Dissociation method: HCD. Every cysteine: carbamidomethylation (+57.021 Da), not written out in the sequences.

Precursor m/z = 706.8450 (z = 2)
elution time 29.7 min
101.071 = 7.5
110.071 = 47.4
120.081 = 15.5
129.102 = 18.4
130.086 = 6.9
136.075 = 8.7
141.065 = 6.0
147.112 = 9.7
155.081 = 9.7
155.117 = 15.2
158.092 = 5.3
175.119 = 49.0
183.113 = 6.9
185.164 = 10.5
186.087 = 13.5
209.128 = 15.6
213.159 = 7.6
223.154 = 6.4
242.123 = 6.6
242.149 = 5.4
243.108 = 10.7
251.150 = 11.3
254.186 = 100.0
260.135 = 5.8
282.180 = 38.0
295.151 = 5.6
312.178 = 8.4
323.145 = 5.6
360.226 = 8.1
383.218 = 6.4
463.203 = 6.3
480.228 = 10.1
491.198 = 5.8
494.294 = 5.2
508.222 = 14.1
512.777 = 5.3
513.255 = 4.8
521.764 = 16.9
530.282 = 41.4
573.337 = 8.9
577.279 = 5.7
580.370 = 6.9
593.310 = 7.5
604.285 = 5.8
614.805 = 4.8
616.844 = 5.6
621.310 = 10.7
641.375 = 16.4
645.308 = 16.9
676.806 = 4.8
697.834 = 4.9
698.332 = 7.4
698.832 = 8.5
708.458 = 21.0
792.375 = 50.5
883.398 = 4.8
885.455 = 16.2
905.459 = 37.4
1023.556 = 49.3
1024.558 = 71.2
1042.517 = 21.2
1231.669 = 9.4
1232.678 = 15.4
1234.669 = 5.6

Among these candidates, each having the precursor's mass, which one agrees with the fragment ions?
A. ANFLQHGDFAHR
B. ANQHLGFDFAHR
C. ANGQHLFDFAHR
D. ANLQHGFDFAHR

C: ANGQHLFDFAHR. Matched b and y fragment ions: 7 for A, 9 for B, 14 for C and 9 for D.

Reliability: near certain
Interpreted peaks: 101.071: imm. Q; 110.071: imm. H; 120.081: imm. F; 158.092: a2; 175.119: y1; 186.087: b2; 223.154: int(HL-28); 243.108: b3; 251.150: int(HL); 295.151: y2-17; 312.178: y2; 323.145: int(GQH); 383.218: y3; 480.228: a5; 491.198: b5-17; 508.222: b5; 513.255: y4-17; 521.764: y8^2; 530.282: y4; 577.279: y9-17^2; 593.310: a6; 604.285: b6-17; 621.310: b6; 645.308: y5; 697.834: prec-18^2; 698.332: prec-17^2; 698.832: prec-17^2 isotope; 792.375: y6; 883.398: b8; 905.459: y7; 1042.517: y8